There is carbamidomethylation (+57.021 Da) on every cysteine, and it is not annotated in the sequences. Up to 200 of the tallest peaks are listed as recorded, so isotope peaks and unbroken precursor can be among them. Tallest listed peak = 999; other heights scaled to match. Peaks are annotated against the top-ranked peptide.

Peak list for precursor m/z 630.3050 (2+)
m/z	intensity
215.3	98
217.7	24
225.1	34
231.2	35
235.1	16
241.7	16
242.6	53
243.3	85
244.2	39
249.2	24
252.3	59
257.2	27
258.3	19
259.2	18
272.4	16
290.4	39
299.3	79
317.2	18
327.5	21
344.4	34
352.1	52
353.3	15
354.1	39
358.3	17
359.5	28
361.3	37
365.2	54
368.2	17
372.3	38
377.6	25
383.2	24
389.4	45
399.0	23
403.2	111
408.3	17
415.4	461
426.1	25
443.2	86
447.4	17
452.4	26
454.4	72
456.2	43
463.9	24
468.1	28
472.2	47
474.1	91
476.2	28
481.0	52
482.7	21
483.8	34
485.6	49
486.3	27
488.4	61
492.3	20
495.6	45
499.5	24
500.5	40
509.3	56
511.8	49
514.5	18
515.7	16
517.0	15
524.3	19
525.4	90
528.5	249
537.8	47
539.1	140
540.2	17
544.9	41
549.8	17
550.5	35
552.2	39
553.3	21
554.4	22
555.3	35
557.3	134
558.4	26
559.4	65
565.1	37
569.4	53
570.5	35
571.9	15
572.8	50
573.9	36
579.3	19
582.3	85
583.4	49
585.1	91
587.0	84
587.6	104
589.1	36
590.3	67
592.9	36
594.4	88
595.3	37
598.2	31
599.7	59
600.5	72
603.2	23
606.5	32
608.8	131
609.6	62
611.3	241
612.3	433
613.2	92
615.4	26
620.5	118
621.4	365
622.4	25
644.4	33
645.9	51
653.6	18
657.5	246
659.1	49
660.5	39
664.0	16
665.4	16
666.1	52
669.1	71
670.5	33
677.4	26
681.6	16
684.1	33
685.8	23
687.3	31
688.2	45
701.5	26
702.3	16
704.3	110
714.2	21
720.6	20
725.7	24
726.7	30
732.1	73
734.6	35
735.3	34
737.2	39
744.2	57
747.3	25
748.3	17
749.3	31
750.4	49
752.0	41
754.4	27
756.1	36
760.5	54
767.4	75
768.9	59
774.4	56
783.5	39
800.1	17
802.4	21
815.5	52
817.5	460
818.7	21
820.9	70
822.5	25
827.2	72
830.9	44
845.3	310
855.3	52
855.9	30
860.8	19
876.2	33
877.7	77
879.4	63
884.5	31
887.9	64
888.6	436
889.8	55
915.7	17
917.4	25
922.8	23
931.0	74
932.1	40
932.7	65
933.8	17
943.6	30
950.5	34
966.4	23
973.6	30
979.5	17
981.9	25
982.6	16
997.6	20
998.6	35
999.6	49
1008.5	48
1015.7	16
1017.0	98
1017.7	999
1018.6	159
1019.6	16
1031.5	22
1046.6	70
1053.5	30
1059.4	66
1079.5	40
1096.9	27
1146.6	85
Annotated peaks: 1017.7 y8, 415.4 y3, 817.5 y6, 888.6 y7, 621.4 parent-H2O++, 845.3 b7, 528.5 y4, 657.5 y5, 1018.6 y8 13C, 215.3 a2, 443.2 b4, 243.3 b2, 1146.6 y9, 252.3 y2, 889.8 y7 13C, 999.6 y8-H2O, 1008.5 b8, 372.3 b3
Sequences that fit:
1. IEEACEIYAR[Label:13C(6)]: 99%
Calculated monoisotopic mass: 1258.5959 Da | Precursor error: -0.4 ppm | Intensity explained: 35% | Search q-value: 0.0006 | Source protein: Alpha-soluble NSF attachment protein (Napa, Q9DB05) | Neutral mass: 1258.595 Da | Stretches of unproven order: A9-R10

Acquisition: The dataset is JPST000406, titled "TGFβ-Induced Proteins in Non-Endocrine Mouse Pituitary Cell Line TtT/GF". This sample is of Mus musculus origin. Proteins were digested with trypsin. The experiment used LTQ Orbitrap as its mass spectrometer. Expect fragment mass errors of up to 0.5 m/z.